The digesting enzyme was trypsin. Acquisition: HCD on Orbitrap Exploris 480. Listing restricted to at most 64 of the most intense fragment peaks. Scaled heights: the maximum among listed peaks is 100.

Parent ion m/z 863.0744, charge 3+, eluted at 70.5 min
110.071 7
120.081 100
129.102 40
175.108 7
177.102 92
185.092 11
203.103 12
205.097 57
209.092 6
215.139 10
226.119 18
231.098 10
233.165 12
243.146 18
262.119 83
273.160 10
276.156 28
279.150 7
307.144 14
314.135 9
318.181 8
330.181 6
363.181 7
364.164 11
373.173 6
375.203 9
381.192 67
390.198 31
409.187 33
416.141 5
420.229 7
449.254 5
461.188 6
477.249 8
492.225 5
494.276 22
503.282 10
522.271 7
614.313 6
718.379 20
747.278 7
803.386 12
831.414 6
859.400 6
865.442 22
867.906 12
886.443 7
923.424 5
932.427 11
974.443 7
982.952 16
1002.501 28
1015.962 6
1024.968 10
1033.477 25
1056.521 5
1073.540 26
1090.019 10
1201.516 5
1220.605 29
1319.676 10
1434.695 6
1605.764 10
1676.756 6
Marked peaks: 110.071 imm. H, 120.081 imm. F, 175.108 int(TT-CO), 177.102 a2, 185.092 int(TT-H2O), 203.103 int(TT), 205.097 b2, 215.139 int(IT), 231.098 int(TE), 243.146 int(NK), 262.119 b3, 276.156 y2, 318.181 int(GFI), 373.173 y3-NH3, 381.192 a4, 390.198 y3, 409.187 b4, 416.141 int(EGND), 461.188 int(TTEE), 494.276 a5, 503.282 y4, 522.271 b5, 614.313 y5-NH3, 718.379 y6, 803.386 y14^2, 859.400 y15-NH3^2, 865.442 y7, 867.906 y15^2, 923.424 y16-H2O^2, 932.427 y16^2, 974.443 y17-NH3^2, 982.952 y17^2, 1002.501 y8, 1024.968 y18-NH3^2, 1033.477 y18^2, 1073.540 y9, 1090.019 y19^2, 1220.605 y10, 1319.676 y11, 1434.695 y12, 1605.764 y14
Top hit: GFGFITTEEGNDVFAHFSQINKE
Confidence: 99%
Other contenders: none found
Monoisotopic mass: 2586.2027 Da; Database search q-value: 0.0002; Observed mass: 2586.201 Da